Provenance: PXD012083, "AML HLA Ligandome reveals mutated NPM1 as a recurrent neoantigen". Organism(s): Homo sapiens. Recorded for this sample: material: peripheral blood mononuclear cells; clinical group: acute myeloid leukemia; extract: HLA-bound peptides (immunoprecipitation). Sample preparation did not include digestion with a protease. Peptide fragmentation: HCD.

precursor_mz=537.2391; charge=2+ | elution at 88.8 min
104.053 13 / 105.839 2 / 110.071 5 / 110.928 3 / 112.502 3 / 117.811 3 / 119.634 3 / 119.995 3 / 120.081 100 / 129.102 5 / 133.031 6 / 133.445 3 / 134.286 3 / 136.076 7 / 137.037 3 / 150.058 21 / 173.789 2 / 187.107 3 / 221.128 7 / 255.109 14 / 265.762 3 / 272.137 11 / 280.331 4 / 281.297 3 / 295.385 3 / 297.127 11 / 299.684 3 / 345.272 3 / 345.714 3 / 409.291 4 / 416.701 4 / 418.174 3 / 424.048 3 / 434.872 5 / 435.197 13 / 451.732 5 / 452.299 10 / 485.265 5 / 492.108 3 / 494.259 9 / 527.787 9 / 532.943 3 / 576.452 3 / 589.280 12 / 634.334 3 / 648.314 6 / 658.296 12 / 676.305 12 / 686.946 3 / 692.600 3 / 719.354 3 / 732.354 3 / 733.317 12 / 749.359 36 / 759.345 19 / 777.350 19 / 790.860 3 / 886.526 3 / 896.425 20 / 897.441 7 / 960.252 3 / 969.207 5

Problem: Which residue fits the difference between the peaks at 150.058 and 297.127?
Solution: The residue mass of phenylalanine (F) is 147.068, which matches the gap of 147.069.

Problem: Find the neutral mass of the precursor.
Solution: From (m/z − 1.00728) × 2 we get 1072.464 Da.

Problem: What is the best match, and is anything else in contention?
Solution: DRYPGSTFM, probability 0.99

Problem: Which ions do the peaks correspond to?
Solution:
104.053 imm(M)
120.081 imm(F)
136.076 imm(Y)
150.058 y1+
255.109 b2-NH3+
272.137 b2+
297.127 y2+
418.174 b3-NH3+
435.197 b3+
589.280 b5+
648.314 a6+
658.296 b6-H2O+
676.305 b6+
749.359 a7+
759.345 b7-H2O+
777.350 b7+

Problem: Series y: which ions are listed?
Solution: y1 and y2.

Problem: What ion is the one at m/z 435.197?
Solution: The peak at m/z 435.197 is the ion b3+, which here means the first 3 residues (DRY), charge 1+.